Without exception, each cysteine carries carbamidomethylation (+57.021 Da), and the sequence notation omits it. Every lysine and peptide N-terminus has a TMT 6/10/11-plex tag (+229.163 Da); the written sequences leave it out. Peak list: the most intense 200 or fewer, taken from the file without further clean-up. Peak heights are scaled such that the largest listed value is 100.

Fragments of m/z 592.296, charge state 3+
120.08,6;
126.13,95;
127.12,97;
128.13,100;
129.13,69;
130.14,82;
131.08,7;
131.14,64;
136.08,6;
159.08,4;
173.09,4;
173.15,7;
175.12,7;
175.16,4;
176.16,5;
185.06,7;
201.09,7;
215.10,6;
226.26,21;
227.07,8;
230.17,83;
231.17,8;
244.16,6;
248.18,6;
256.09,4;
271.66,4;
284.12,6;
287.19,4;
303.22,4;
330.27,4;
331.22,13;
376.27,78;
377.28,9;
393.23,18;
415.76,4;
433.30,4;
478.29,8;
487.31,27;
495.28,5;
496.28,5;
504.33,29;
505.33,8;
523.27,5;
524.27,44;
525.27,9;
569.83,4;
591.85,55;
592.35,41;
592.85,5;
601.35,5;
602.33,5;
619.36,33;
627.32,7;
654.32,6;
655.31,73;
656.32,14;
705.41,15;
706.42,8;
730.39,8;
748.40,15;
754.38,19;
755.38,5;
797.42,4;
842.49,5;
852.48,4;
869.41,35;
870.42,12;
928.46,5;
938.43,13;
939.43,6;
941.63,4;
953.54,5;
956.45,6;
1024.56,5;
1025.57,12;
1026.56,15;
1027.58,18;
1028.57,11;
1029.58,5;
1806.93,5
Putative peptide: YMMVDSAEDQK
ID confidence: 99%
PTMs: only the fixed ones
Theoretical neutral mass: 1773.8683 Da
Intensity explained: 75%
Bonds covered: 10 of 10
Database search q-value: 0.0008
Source protein: CUE domain-containing protein 2 (CUEDC2, Q9H467)
Measured neutral mass: 1773.866 Da
Order not shown by the fragments: none
Annotated peaks:
126.13  reporter ion
127.12  reporter ion
128.13  reporter ion
129.13  reporter ion
130.14  reporter ion
131.08  internal SA-CO
131.14  reporter ion
136.08  imm(Y)
159.08  internal SA
173.09  internal AE-CO
201.09  internal AE
215.10  internal VD
230.17  intact tag
231.17  intact tag isotope
244.16  y2-NH3 2+
376.27  y1
377.28  y1 isotope
393.23  b1
487.31  y2-NH3
496.28  a2
504.33  y2
505.33  y2 isotope
524.27  b2
525.27  b2 isotope
601.35  y3-H2O
602.33  y3-NH3
619.36  y3
627.32  a3
655.31  b3
656.32  b3 isotope
730.39  y4-H2O
748.40  y4
754.38  b4
755.38  b4 isotope
869.41  b5
870.42  b5 isotope
938.43  b6-H2O
939.43  b6-H2O isotope
956.45  b6

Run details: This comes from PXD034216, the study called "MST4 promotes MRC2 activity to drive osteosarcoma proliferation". Organism: Homo sapiens. Peptides were produced with trypsin as the protease. These are HCD spectra acquired on Orbitrap Fusion.